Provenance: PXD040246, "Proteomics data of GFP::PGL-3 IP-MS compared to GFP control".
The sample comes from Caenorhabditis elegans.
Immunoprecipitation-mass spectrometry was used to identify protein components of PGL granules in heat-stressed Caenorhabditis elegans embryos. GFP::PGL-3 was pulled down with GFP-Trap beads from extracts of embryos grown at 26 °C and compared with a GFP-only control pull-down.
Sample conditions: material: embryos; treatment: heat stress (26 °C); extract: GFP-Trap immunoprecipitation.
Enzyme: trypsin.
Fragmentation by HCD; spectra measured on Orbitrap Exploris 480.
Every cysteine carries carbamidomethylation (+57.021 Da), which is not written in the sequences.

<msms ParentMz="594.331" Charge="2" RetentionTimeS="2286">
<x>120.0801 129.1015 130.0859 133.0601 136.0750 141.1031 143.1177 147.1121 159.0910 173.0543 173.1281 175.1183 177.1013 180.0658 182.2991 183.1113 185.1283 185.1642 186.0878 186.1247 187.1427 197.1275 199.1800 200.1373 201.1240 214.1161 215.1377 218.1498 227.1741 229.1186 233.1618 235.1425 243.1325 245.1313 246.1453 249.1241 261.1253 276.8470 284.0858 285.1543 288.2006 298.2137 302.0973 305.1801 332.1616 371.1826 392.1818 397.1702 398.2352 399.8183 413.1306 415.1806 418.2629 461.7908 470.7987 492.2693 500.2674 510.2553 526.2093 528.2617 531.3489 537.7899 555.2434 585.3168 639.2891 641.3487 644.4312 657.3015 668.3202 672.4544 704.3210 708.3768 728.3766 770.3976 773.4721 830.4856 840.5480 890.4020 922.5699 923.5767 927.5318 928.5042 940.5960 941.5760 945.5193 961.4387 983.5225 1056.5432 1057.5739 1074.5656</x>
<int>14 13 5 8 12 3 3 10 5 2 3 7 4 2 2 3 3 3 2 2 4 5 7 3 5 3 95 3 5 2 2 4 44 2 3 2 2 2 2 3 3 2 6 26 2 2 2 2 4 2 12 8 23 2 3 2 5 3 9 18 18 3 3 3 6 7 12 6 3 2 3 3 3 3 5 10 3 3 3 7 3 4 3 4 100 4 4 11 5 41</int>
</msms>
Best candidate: IEN[Deamidated]GELLISAK
Confidence: near certain, 99%
Molecular formula: C52H90N12O19 | Share of listed intensity explained: 68% | Cleavages seen: 10 of 10 | Source protein: RSD-2 domain-containing protein (rsd-2, Q9XUE3) | Residues: 268-278 | Taxon: Caenorhabditis elegans | Measured neutral mass: 1186.647 Da
Labelled peaks: 129.1015: y1-H2O | 130.0859: y1-NH3 | 147.1121: y1 | 173.0543: int. N[Deamidated]G | 199.1800: int. LL-CO | 200.1373: y2-H2O | 201.1240: y2-NH3 | 215.1377: a2 | 218.1498: y2 | 227.1741: int. LL | 243.1325: b2 | 284.0858: int. EN[Deamidated]G-H2O | 302.0973: int. EN[Deamidated]G | 305.1801: y3 | 397.1702: b4-H2O | 415.1806: b4 | 418.2629: y4 | 526.2093: b5-H2O | 531.3489: y5 | 537.7899: y10²⁺ | 585.3168: prec-H2O²⁺ | 639.2891: b6-H2O | 644.4312: y6 | 657.3015: b6 | 770.3976: b7 | 773.4721: y7 | 830.4856: y8 | 928.5042: y9-NH3 | 945.5193: y9 | 1056.5432: y10-H2O | 1074.5656: y10